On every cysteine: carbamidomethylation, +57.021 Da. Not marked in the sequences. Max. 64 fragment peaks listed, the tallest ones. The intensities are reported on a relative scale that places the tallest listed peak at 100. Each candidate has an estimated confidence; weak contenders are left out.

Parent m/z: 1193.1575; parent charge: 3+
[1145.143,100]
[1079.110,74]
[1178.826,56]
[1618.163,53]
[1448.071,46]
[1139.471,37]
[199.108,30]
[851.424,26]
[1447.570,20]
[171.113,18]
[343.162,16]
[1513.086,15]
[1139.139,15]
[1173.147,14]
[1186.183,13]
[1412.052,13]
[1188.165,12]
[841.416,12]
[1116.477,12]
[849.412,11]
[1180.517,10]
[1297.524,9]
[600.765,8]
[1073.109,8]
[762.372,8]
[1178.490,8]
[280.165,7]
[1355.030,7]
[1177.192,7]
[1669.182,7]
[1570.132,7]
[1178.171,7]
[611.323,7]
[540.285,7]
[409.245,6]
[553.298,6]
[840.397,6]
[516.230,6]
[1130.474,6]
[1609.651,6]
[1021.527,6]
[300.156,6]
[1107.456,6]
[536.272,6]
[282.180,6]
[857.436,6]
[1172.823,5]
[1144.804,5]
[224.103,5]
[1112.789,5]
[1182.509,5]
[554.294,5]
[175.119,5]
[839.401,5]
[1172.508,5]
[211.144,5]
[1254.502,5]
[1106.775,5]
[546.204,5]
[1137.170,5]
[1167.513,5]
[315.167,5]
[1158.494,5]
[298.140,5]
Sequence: [Carbamyl]-TPTPLMANDSTETSEAGEEEEDHEGDSENKER - 90%
Modifications: carbamylation on the N-terminus | Chemical formula: C140H217N41O67S | Monoisotopic mass: 3576.4554 Da | Protein match: Synaptic vesicle membrane protein VAT-1 homolog-like (VAT1L, Q9HCJ6) | Precursor neutral mass: 3576.451 Da
What each peak is:
- y1+, 175.119
- y6+, 762.372
- y10++, 600.765
- y23++, 1297.524
- y24++, 1355.030
- y25++, 1412.052
- y26++, 1447.570
- y27++, 1513.086
- y29++, 1618.163
- y29+++, 1079.110
- y30+++, 1112.789
- y31+++, 1145.143
- b3+, 343.162
- b5+, 553.298
- y10-H2O+, 1182.509
- y29-NH3++, 1609.651
- b2-H2O+, 224.103
- a3+, 315.167
- int PTPL, 409.245
- int PTPLM, 540.285
- int PTPLMA, 611.323
- y26++ M+1, 1448.071

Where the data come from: Species: Homo sapiens. Recorded for this sample: material: cells; strain: 143B.TK- and its rho0 derivative (mixed); method: SILAC labelling, Q Exactive; silac mix: rho0 cells versus parental 143B.TK- cells. For digestion, trypsin was used. The technique used to fragment the peptides was HCD.